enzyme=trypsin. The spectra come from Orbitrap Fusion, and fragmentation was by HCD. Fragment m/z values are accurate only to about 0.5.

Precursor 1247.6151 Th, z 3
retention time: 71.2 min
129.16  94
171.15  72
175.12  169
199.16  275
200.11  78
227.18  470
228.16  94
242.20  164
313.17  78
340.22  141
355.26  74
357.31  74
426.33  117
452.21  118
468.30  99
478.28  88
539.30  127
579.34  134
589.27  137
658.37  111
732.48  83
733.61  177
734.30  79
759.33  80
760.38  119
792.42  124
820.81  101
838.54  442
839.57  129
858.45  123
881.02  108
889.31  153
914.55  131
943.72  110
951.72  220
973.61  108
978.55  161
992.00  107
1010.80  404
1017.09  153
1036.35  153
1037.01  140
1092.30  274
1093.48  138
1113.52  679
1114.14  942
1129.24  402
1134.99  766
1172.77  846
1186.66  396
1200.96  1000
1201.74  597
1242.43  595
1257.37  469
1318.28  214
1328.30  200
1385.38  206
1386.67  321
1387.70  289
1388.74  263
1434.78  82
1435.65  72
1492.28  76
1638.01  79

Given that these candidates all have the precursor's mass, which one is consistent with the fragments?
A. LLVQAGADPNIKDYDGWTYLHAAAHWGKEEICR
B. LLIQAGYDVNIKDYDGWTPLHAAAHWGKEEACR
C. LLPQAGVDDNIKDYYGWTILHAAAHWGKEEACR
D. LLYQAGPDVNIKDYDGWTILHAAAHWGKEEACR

Candidate B. b and y ions that find a matching peak: 6 for A, 19 for B, 11 for C and 12 for D.

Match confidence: near certain, 99%
Fragment matches: y1 = 175.12 | a2 = 199.16 | b2 = 227.18 | b3 = 340.22 | b4 = 468.30 | y4 = 478.28 | b5 = 539.30 | b6-17 = 579.34 | y5-18 = 589.27 | y13^2 = 733.61 | b7 = 759.33 | y7 = 792.42 | y15^2 = 838.54 | b16-18^2 = 881.02 | y16^2 = 889.31 | b9 = 973.61 | y8 = 978.55 | y18^2 = 1010.80 | y30^3 = 1134.99 | y10 = 1186.66 | b22^2 = 1242.43 | y11 = 1257.37